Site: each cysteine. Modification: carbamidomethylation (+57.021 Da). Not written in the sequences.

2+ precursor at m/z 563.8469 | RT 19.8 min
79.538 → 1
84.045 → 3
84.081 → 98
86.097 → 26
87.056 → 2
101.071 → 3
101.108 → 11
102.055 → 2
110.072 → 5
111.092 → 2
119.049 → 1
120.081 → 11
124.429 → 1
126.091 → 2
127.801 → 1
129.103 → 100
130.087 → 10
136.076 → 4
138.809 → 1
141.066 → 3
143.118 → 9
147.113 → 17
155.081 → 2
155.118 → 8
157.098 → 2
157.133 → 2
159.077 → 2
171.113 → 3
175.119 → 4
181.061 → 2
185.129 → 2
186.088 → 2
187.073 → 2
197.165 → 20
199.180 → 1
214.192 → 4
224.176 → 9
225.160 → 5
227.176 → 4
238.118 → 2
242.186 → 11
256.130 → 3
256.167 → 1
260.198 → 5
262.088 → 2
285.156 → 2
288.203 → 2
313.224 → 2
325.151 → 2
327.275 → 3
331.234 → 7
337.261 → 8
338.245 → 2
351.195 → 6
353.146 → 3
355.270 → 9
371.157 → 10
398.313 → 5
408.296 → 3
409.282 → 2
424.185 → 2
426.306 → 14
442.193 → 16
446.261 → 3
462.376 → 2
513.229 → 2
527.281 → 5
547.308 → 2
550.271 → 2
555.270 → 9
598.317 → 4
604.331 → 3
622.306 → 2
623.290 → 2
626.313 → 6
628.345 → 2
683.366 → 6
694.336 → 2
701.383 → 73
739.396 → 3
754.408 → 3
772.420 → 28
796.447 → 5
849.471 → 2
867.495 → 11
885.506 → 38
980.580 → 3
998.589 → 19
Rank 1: KLLAPGTDAIK
Match probability: 99%
Modified residues: none | Calculated monoisotopic mass: 1125.6758 Da | Precursor error: +3.1 ppm | Backbone bonds with an ion: 10 of 10 | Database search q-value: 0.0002 | Stretches of unproven order: none
Identified fragments: 84.081 [Imm-K-NH3], 86.097 [Imm-L/I], 101.108 [a1], 129.103 [y1-H2O], 130.087 [y1-NH3], 141.066 [internal GT-H2O], 147.113 [y1], 155.081 [internal PG], 157.133 [internal LA-CO], 159.077 [internal GT], 185.129 [internal LA], 187.073 [internal DA], 199.180 [internal LL-CO], 214.192 [a2], 224.176 [b2-H2O], 225.160 [b2-NH3], 227.176 [internal LL], 238.118 [internal PGT-H2O], 242.186 [b2], 256.130 [internal PGT], 260.198 [y2], 313.224 [y3-H2O], 327.275 [a3], 331.234 [y3], 337.261 [b3-H2O], 338.245 [b3-NH3], 351.195 [y7(2+)], 355.270 [b3], 371.157 [internal PGTD], 398.313 [a4], 408.296 [b4-H2O], 409.282 [b4-NH3], 426.306 [b4], 442.193 [internal PGTDA], 446.261 [y4], 547.308 [y5], 604.331 [y6], 683.366 [y7-H2O], 701.383 [y7], 754.408 [y8-H2O], 772.420 [y8], 867.495 [b9], 885.506 [y9], 980.580 [b10], 998.589 [y10]

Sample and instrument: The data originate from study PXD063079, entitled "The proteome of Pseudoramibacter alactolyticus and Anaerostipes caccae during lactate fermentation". The study's record names Anaerostipes caccae and Pseudoramibacter alactolyticus. Recorded for this sample: material: cells; time: mid-exponential phase. Digestion enzyme: trypsin. Acquired on Q Exactive with HCD.